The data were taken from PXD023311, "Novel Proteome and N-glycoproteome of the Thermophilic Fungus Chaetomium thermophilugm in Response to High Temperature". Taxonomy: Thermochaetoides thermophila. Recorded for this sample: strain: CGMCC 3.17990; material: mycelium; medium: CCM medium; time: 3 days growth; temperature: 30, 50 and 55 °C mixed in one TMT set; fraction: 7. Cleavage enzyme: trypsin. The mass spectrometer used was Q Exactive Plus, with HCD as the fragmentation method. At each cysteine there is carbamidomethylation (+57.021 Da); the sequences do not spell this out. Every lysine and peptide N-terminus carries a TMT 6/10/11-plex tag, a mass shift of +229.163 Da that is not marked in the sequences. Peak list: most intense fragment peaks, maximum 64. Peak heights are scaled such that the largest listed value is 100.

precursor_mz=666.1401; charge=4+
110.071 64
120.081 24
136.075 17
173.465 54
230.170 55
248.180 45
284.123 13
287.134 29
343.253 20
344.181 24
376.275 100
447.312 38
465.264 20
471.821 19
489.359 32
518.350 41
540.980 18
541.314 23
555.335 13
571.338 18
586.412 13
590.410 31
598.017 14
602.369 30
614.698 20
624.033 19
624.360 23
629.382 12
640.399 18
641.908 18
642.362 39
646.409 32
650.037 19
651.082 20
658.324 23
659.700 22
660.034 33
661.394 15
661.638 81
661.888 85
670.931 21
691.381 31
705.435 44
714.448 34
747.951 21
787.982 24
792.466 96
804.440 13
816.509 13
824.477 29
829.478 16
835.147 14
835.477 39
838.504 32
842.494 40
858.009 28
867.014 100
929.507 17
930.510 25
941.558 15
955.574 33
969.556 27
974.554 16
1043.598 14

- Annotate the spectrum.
    376.275 y1 +K
  489.359 y2 +L
  590.410 y3 +T
  705.435 y4 +D
  792.466 y5 +S
  465.264 y6++ +H
  343.253 b1 +L
  471.821 b4++ +ELK
  670.931 b8++
  714.448 b9++ +S
  787.982 b10++ +F
  838.504 b11++ +T
  867.014 b12++ +G
  624.033 b13+++ +H
  691.381 b15+++ +SD
  858.009 b12-H2O++
  661.638 p-H2O++++
  661.888 p-NH3++++
  110.071 Imm-H
  120.081 Imm-F
  230.170 intact tag

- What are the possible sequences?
  LELKPTSLSFTGHSDTLK
Estimated confidence: 99%

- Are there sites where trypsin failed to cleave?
  No missed sites.